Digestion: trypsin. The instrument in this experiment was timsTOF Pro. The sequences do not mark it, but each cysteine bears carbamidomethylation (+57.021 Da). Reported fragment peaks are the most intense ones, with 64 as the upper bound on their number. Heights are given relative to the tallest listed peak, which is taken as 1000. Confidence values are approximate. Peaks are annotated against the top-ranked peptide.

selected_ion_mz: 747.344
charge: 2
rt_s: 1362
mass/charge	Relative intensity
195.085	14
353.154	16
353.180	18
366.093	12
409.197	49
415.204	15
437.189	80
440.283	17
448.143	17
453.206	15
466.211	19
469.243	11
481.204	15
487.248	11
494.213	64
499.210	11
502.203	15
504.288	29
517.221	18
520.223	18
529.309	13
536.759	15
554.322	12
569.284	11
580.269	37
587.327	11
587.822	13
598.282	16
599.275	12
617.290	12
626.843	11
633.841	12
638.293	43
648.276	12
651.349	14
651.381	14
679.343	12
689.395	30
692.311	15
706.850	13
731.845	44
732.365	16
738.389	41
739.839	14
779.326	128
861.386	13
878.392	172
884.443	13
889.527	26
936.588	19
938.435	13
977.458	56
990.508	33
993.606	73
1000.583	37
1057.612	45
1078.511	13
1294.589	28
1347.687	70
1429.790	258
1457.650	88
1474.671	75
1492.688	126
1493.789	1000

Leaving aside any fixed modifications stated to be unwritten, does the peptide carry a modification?
Negative.

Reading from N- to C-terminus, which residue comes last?
Lysine, K.

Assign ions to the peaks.
520.22 is y4 | 648.28 is y5 +Q | 779.33 is y6 +M | 878.39 is y7 +V | 977.46 is y8 +V | 1078.51 is y9 +T | 517.22 is b5 | 638.29 is y11-H2O^2+ | 499.21 is b5-H2O | 598.28 is b6-H2O | 599.28 is b6-NH3

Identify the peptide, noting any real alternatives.
EATNTVVMQEDEK
Posterior probability: 99%

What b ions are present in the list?
b5.

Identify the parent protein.
Protein disulfide-isomerase (LOC109066466, A0A8C1PP95, Cyprinus carpio), residues 481 to 493 (shared; other genes: 1).